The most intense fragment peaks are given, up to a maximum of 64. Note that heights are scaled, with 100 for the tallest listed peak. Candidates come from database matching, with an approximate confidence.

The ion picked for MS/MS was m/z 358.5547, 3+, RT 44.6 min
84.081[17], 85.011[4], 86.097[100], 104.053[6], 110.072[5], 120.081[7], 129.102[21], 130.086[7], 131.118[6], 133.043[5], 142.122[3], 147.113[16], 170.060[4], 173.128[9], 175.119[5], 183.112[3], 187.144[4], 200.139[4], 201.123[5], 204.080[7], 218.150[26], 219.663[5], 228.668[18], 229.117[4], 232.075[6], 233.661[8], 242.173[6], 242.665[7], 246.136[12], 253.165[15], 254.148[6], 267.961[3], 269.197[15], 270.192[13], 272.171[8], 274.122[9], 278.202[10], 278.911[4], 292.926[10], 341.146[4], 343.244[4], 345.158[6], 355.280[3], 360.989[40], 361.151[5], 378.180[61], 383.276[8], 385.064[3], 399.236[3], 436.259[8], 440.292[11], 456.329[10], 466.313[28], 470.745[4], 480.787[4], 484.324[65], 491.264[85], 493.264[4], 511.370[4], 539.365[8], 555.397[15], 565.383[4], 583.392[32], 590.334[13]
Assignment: IRLTVLC(+57.02)AK [about even, 50%] or LRLTVLC(+57.02)AK [about even, 50%]
I/L variants: identical fragment masses.
Measured neutral mass: 1072.642 Da
Assignments for the leading candidate: 86.097 [imm L/I] | 491.264 [y4] | 484.324 [b4] | 378.180 [y3] | 583.392 [b5] | 466.313 [b4-H2O] | 218.150 [y2] | 129.102 [y1-H2O] | 84.081 [imm K-NH3] | 147.113 [y1] | 555.397 [a5] | 253.165 [b2-NH3] | 590.334 [y5] | 270.192 [b2] | 246.136 [y4++] | 456.329 [a4] | 274.122 [internal-LC(+57.02)] | 383.276 [b3] | 233.661 [b4-H2O++] | 130.086 [y1-NH3] | 242.665 [b4++] | 204.080 [internal-C(+57.02)A-CO] | 232.075 [internal-C(+57.02)A] | 345.158 [internal-LC(+57.02)A] | 361.151 [y3-NH3] | 133.043 [imm C(cam)] | 201.123 [y2-NH3] | 480.787 [y8++] | 565.383 [b5-H2O] | 200.139 [y2-H2O] | 355.280 [a3]

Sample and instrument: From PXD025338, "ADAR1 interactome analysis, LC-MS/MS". Species sampled: Homo sapiens. Recorded for this sample: strain: HEK-293T; material: cells. Digest: trypsin. Measured on Q Exactive (HCD).